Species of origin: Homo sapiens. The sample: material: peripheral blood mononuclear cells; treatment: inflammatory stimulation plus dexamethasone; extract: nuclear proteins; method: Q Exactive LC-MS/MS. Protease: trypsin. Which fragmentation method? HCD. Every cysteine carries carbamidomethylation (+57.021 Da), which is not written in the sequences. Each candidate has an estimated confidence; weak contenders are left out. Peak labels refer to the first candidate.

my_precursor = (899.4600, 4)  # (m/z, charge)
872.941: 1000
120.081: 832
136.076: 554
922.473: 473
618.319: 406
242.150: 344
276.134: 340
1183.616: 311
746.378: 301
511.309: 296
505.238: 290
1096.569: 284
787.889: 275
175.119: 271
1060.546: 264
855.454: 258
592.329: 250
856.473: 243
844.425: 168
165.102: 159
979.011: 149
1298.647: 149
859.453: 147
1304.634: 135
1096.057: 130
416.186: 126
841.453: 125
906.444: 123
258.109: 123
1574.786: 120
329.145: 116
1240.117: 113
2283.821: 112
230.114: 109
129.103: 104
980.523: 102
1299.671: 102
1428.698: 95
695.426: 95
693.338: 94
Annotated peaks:
| m/z | ion |
|---|---|
| 175.119 | y(1) |
| 511.309 | y(4) |
| 695.426 | y(6) |
| 855.454 | y(7) |
| 1183.616 | y(10) |
| 592.329 | y(10)(2+) |
| 1298.647 | y(11) |
| 1574.786 | y(13) |
| 787.889 | y(13)(2+) |
| 844.425 | y(14)(2+) |
| 872.941 | y(15)(2+) |
| 922.473 | y(16)(2+) |
| 979.011 | y(17)(2+) |
| 1060.546 | y(18)(2+) |
| 1096.057 | y(19)(2+) |
| 276.134 | b(2) |
| 505.238 | b(5) |
| 618.319 | b(6) |
| 746.378 | b(8) |
| 859.453 | b(9) |
| 416.186 | b(4)-18 |
| 841.453 | b(9)-18 |
| 230.114 | int(SAA) |
| 242.150 | int(LQ) |
| 258.109 | int(QE) |
| 329.145 | int(QEA) |
| 120.081 | imm F |
| 136.076 | imm Y |
Best hit: FQSAAIGALQEASEAYLVGLFEDTNLCAIHAKR at M+1 [0.90]
Mods: only the fixed ones
Formula: C159H249N43O50S
Monoisotopic mass: 3592.7984 Da
Matched intensity: 83%
Backbone bonds with an ion: 18 of 32
Source protein: Histone H3.3 (H3-3A, P84243)
Protein's organism: Homo sapiens
Neutral mass: 3593.811 Da (M+1 peak)
Residues the ladder does not order: F1-Q2, S3-A5, G7-A8, Q10-E14, F21-E22, T24-L26, A28-I29, H30-K32